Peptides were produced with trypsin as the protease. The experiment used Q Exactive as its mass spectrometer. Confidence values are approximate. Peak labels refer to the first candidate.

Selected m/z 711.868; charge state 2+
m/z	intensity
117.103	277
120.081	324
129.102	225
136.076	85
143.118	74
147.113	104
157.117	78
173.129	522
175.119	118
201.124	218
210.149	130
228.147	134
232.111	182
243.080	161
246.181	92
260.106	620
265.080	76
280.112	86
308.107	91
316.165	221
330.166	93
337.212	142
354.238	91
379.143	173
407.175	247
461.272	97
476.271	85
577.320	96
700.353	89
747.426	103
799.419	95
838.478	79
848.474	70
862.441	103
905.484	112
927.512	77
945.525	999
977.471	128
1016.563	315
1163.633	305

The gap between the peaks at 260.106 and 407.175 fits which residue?
The separation is 147.069, consistent with phenylalanine (F) at residue mass 147.068.

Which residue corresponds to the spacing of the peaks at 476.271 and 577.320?
The match is threonine (T): gap 101.049, residue mass 101.048.

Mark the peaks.
y1 = 147.113; y2 = 246.181; y4 = 476.271; y5 = 577.320; y7 = 747.426; y8 = 848.474; y9 = 945.525; y10 = 1016.563; y11 = 1163.633; b2 = 260.106; b3 = 407.175; y1-H2O = 129.102; y9-H2O = 927.512; a2 = 232.111; internal C(+57.02)F-CO = 280.112; internal C(+57.02)F = 308.107; internal FAP = 316.165; internal TEV = 330.166; internal C(+57.02)FA = 379.143; Imm-F = 120.081

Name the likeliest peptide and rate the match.
VC(+57.02)FAPTGLTTEVK, secure

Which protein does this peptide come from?
Elongation factor 1-alpha (LOC112292582, A9SJB4, Physcomitrium patens), residues 266 to 278 (not unique: other genes encoding it, 5).

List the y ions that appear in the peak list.
y1, y2, y4, y5, y7, y8, y9, y10 and y11.